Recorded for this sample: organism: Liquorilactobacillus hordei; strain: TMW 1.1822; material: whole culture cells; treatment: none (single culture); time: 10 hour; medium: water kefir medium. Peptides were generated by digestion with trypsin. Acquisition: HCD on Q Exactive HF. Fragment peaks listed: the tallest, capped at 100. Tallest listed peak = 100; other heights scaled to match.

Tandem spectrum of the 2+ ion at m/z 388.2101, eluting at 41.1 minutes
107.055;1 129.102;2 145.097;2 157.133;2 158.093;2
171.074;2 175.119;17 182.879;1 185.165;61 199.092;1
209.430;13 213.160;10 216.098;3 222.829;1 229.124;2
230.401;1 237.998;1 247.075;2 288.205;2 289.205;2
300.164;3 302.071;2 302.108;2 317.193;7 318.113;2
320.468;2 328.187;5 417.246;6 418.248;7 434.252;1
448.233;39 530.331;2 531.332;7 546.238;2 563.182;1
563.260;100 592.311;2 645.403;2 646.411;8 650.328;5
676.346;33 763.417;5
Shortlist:
  VLDMAAR (confidence 0.99)
Elemental formula: C32H58N10O10S | Share of listed intensity explained: 76% | Bond coverage: 5 of 6 | From protein: Serine--tRNA ligase (serS, A0A3Q8CB08) | Position in protein: 97-103 | Organism: Liquorilactobacillus hordei | Measured neutral mass: 774.406 Da | Order not shown by the fragments: none
Fragment annotation: {"158.093": "y1-NH3+", "175.119": "y1+", "185.165": "a2+", "213.160": "b2+", "247.075": "int(DM)", "300.164": "y3-NH3+", "317.193": "y3+", "318.113": "int(DMA)", "328.187": "b3+", "448.233": "y4+", "546.238": "y5-NH3+", "563.260": "y5+", "676.346": "y6+"}